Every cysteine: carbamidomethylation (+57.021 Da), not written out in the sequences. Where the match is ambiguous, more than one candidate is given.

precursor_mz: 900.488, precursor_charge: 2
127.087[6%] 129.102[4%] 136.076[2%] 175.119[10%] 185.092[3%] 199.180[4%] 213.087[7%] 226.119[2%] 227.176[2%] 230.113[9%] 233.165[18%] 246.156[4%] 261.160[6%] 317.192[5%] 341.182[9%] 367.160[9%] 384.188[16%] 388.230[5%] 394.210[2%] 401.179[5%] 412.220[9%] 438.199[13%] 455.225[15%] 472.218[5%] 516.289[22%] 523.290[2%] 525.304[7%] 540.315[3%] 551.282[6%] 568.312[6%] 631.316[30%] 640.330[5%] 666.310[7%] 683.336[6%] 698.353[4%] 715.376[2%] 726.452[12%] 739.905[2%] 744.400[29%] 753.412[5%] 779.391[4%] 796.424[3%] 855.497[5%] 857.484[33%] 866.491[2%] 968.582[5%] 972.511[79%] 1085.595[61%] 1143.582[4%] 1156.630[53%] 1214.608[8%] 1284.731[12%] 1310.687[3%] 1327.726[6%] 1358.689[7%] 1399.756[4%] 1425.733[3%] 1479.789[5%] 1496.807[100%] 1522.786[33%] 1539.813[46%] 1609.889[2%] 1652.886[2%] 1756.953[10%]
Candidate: FLPDK(+43.01)AIDLIDQAAAR
Confidence in the match: 0.90
Formula: C80H130N22O25; Share of listed intensity explained: 63%; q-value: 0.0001; Measured neutral mass: 1798.961 Da; Order not fixed by the main ion series: P3-D4
Matched peaks: 175.119 (y1) | 246.156 (y2) | 317.192 (y3) | 388.230 (y4) | 516.289 (y5) | 631.316 (y6) | 744.400 (y7) | 857.484 (y8) | 972.511 (y9) | 1085.595 (y10) | 1156.630 (y11) | 1327.726 (y12) | 1539.813 (y14) | 1652.886 (y15) | 261.160 (b2) | 715.376 (b6) | 1425.733 (y13-NH3) | 1522.786 (y14-NH3) | 455.225 (b4-H2O) | 698.353 (b6-NH3) | 233.165 (a2) | 185.092 (int(PD-CO)) | 199.180 (int(LI-CO)) | 213.087 (int(PD)) | 227.176 (int(LI)) | 384.188 (int(PDK(+43.01))) | 568.312 (int(PDK(+43.01)AI)) | 683.336 (int(PDK(+43.01)AID))

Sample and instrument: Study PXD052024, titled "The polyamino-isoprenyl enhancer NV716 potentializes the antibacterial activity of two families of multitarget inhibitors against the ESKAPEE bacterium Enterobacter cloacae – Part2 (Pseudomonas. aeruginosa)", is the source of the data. Sample from Pseudomonas aeruginosa BWHPSA046. Recorded for this sample: strain: PAO1; material: total cell lysate; extract: streptavidin enrichment of desthiobiotin-clicked proteins. Enzymatic digestion was performed using trypsin. Data were collected on Q Exactive Plus. Note that fragments of known charge are reported as if singly charged.